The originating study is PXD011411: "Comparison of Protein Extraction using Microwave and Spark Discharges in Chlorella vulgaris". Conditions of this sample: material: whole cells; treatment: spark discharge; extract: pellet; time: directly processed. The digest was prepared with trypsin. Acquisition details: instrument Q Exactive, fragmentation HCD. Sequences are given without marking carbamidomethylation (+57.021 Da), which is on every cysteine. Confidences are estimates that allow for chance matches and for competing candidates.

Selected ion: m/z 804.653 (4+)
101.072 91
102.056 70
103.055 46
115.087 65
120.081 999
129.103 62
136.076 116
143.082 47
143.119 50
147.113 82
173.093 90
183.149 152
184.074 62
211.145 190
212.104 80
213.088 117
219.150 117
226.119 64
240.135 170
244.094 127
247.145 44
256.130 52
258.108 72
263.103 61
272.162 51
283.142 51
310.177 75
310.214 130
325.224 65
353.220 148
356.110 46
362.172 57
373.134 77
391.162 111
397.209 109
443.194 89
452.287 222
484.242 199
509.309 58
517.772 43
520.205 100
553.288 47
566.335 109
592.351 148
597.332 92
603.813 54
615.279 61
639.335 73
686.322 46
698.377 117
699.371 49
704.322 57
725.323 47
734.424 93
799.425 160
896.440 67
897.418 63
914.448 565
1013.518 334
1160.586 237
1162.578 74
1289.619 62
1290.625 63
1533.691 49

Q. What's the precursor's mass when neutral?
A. The neutral mass is 3214.583 Da, from (m/z − 1.00728) × 4.

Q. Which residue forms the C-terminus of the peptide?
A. That is lysine (K).

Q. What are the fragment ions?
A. 147.113 y1 +K; 310.177 y2 +Y; 397.209 y3 +S; 484.242 y4 +S; 597.332 y5 +L; 698.377 y6 +T; 799.425 y7 +T; 914.448 y8 +D; 1013.518 y9 +V; 1160.586 y10 +F; 1289.619 y11 +E; 143.082 b2 +AA; 240.135 b3 +P; 353.220 b4 +L; 452.287 b5 +V; 509.309 b6 +G; 566.335 b7 +G; 734.424 b9 +PA; 129.103 y1-H2O; 896.440 y8-H2O; 897.418 y8-NH3; 115.087 a2; 325.224 a4; 173.093 int(TA); 183.149 int(PL-CO); 211.145 int(PL); 212.104 int(GGP); 213.088 int(PD); 219.150 int(VF-CO); 226.119 int(GPA); 244.094 int(DQ); 247.145 int(VF); 258.108 int(QE); 263.103 int(DF); 272.162 int(TAV); 283.142 int(GGPA); 310.214 int(PLV); 362.172 int(VFD); 373.134 int(DQE); 391.162 int(FDQ); 520.205 int(FDQE); 101.072 Imm-Q; 102.056 Imm-E; 120.081 Imm-F; 136.076 Imm-Y; 1290.625 y11 iso1

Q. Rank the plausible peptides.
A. AAPLVGGPAPDFTATAVFDQEFVDTTLSSYK (almost certain)